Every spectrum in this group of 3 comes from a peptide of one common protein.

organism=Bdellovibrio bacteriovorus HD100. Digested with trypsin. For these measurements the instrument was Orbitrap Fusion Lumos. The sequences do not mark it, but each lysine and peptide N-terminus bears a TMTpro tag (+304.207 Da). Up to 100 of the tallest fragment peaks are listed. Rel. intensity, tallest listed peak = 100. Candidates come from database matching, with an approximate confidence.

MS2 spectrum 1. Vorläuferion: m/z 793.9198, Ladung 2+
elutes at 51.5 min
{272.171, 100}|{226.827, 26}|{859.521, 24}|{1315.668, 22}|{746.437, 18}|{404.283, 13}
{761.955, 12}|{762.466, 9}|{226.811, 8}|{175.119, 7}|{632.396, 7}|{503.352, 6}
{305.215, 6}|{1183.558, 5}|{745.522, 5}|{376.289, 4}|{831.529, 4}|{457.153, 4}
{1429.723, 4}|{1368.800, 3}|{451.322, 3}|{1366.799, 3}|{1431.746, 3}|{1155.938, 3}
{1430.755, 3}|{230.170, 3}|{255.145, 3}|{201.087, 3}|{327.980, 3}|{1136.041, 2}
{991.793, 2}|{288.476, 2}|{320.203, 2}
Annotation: 175.119 is y1, 272.171 is y2, 1183.558 is y10, 404.283 is b1, 503.352 is b2, 632.396 is b3, 746.437 is b4, 859.521 is b5, 1315.668 is b9, 255.145 is y2-NH3, 376.289 is a1, 831.529 is a5, 457.153 is int(PEDD), 305.215 is whole tag
Sequences that fit:
#1 VVENIPEDDPR: confident, 99%

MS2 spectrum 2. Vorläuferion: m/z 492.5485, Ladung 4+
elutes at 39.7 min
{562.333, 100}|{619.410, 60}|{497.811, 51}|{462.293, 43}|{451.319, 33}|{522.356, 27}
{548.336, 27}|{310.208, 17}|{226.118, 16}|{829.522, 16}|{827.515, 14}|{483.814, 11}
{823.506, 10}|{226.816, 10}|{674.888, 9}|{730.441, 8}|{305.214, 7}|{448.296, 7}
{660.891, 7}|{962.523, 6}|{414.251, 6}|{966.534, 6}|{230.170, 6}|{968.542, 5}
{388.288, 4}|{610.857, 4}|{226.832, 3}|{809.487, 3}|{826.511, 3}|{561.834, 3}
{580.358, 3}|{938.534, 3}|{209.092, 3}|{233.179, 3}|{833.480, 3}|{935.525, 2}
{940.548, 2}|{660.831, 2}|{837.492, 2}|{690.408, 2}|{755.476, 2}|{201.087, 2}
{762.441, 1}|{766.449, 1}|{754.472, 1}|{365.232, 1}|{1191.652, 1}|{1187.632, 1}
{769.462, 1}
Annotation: 451.319 is y1, 522.356 is y2, 619.410 is y3, 310.208 is y3++, 462.293 is b3++, 497.811 is b4++, 562.333 is b5++, 610.857 is b6++, 674.888 is b7++, 730.441 is y4-NH3, 414.251 is y5-NH3++, 201.087 is int(AE), 226.118 is int(PQ), 690.408 is int(GKAE), 305.214 is whole tag
Sequences that fit:
#1 EGKAEPQPAK: confident, 99%

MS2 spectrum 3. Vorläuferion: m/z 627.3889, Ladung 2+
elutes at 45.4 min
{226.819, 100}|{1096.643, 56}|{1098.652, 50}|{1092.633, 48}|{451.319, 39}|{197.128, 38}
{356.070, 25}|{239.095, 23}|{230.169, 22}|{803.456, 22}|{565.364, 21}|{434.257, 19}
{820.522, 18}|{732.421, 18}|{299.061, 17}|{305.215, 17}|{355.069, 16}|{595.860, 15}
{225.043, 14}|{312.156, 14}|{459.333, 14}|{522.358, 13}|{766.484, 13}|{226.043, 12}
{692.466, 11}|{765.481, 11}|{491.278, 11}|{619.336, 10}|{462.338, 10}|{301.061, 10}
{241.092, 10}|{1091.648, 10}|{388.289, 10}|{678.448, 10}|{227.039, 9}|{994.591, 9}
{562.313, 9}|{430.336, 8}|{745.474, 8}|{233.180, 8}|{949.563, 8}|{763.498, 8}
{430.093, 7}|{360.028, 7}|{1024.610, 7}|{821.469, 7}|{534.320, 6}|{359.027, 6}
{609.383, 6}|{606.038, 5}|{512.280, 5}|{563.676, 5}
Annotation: 451.319 is y1, 522.358 is y2, 692.466 is y4, 763.498 is y5, 820.522 is y6, 434.257 is b1, 491.278 is b2, 562.313 is b3, 619.336 is b4, 732.421 is b5, 803.456 is b6, 534.320 is a3, 305.215 is whole tag
Sequences that fit:
#1 EGAGLAK: confident, 99%

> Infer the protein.
Putative K(+)-stimulated pyrophosphate-energized sodium pump (ppa, Q6MMC1).

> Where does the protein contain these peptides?
VVENIPEDDPR (195-205), EGAGLAK (491-497), EGKAEPQPAK (552-561).

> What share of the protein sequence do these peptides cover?
The peptides cover 28 of the 688 residues, i.e. 4%.